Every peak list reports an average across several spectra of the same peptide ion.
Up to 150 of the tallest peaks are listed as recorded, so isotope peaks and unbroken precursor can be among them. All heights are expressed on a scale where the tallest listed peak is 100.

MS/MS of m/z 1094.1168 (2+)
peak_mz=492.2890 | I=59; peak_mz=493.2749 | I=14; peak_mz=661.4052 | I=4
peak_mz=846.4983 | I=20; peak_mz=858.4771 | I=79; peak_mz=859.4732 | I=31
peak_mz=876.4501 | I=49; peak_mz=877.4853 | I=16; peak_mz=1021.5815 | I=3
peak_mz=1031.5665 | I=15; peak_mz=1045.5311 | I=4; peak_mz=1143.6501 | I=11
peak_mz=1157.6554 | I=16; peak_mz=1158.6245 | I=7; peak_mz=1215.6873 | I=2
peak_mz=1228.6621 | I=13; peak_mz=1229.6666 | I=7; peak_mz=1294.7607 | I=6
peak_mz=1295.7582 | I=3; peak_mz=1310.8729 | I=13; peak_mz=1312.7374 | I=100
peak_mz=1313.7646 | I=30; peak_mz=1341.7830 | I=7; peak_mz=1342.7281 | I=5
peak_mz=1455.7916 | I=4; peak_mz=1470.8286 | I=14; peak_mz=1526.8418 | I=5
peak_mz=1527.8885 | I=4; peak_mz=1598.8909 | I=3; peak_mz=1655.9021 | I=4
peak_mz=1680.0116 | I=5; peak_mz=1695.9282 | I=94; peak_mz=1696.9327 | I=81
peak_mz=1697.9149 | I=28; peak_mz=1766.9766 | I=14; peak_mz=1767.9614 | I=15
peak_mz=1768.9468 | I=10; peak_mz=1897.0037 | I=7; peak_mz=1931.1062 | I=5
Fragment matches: 661.41 (y4), 846.50 (y6 +NA), 1143.65 (y9 +LAL), 1598.89 (y14), 1695.93 (y15 +P), 1766.98 (y16 +A), 492.29 (b3 +[iTRAQ4plex]-LYA), 876.45 (b7), 1157.66 (b10 +PAL), 1228.66 (b11 +A), 1341.78 (b12 +L), 1455.79 (b13 +N), 1526.84 (b14 +A), 1897.00 (b17 +QIE), 1294.76 (y11-NH3), 858.48 (b7-H2O), 1313.76 (a12), 859.47 (b7-H2O isotope), 1229.67 (b11 isotope), 1295.76 (y11-NH3 isotope), 1696.93 (y15 isotope), 1697.91 (y15 2nd isotope), 1767.96 (y16 isotope), 1768.95 (y16 2nd isotope)
Peptide call: [iTRAQ4plex]-LYAPESAPALALNAQIEK[iTRAQ4plex]
Confidence: 0.99
Mods: an iTRAQ 4-plex tag on the N-terminus and an iTRAQ 4-plex tag on K18 | Matched intensity: 74% | Protein: Photosystem I reaction center subunit III, chloroplastic (PSAF, Q9SHE8) | Position in protein: 98-115 | Stretches of unproven order: L1-Y2, E5-A7, P8-A9, Q15-E17

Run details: Organism(s): Arabidopsis thaliana. Precursors were fragmented using CID.